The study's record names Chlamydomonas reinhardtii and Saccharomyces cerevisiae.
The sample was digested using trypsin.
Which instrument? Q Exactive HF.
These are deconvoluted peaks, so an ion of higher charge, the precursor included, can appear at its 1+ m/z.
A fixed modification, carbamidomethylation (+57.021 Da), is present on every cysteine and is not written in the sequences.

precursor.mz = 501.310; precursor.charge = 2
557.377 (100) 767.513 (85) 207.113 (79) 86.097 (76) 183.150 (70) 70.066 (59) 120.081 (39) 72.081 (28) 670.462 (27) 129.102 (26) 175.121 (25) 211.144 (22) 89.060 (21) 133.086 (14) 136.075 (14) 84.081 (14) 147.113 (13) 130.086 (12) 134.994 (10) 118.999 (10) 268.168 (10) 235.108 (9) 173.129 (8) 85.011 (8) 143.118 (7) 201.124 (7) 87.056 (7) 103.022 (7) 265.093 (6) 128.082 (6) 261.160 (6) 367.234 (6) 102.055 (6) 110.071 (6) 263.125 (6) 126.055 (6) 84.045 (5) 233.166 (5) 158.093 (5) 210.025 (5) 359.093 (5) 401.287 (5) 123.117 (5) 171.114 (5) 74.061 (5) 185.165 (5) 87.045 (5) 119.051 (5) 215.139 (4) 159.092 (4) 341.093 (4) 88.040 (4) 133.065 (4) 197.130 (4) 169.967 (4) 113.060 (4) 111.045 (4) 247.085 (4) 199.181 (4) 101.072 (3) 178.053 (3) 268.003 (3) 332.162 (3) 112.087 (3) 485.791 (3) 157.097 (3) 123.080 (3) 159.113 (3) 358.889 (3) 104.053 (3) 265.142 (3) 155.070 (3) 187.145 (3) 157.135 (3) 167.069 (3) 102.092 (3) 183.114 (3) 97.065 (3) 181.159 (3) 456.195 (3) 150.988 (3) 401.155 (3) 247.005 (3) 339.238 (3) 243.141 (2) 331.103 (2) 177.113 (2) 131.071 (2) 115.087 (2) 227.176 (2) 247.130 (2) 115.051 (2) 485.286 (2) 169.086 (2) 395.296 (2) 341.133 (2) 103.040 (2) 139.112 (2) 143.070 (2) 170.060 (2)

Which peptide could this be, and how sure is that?
SFPIGVIIR
P(correct): 95%

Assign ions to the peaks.
P immonium at 70.066; V immonium at 72.081; L/I immonium at 86.097; R-17 immonium at 112.087; F immonium at 120.081; int GV-28 at 129.102; int IG-28 at 143.118; int GV at 157.097; y1-17 at 158.093; int IG at 171.114; y1 at 175.121; int PI-28 at 183.150; int II-28 at 199.181; a2 at 207.113; int PI at 211.144; int II at 227.176; b2 at 235.108; int PIG at 268.168; b3 at 332.162; int PIGV at 367.234; y3 at 401.287; y5 at 557.377; y6 at 670.462; y7 at 767.513

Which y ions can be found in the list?
y1, y3, y5, y6 and y7.

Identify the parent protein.
EST/SMG-like protein 2 (ESL2, P36168, Saccharomyces cerevisiae), residues 874 to 882.

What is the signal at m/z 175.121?
m/z: 175.121 | Ion: y1 | Description: the last residue (R), charge 1+